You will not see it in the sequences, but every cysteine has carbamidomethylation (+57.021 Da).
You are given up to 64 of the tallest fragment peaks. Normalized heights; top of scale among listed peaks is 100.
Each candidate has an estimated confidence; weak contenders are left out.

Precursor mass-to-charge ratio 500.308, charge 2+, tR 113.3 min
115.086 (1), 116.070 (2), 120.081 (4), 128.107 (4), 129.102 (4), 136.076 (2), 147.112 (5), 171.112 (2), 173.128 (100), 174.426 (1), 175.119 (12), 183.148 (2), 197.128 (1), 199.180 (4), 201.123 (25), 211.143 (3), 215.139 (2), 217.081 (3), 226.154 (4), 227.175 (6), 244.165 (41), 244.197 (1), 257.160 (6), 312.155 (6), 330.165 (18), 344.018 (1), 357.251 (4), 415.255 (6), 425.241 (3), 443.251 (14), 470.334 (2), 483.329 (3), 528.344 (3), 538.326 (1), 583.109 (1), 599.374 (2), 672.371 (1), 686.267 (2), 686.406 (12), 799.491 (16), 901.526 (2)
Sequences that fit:
1. SILSEILPK (confidence 0.99)
Chemical formula: C46H82N10O14 | Calculated mass: 998.6012 Da | Intensity explained: 81% | Bonds covered: 7 of 8 | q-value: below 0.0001 | From protein: DNA-directed RNA polymerase subunit beta' (rpoC, Q1LI21) | Residues: 583-591 | Protein's organism: Cupriavidus metallidurans | Neutral mass: 998.601 Da | Order taken from the database: S1-I2
Peaks accounted for:
y(1)	147.11
y(2)	244.17
y(3)	357.25
y(4)	470.33
y(5)	599.37
y(6)	686.41
y(7)	799.49
b(2)	201.12
y(1)-H2O	129.10
y(2)-H2O	226.15
a(2)	173.13
int LP-CO	183.15
int IL-CO	199.18
int LP	211.14
int SE	217.08
int IL	227.18
int LSE-H2O	312.16
int LSE	330.17
int ILSE	443.25

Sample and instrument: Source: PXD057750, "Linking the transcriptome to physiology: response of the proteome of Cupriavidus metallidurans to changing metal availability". Biological source: Cupriavidus metallidurans CH34. Experimental condition: medium: Tris-buffered mineral salt medium with sodium gluconate. Proteins were cut into peptides with trypsin. Measured on Orbitrap Exploris 480 (HCD).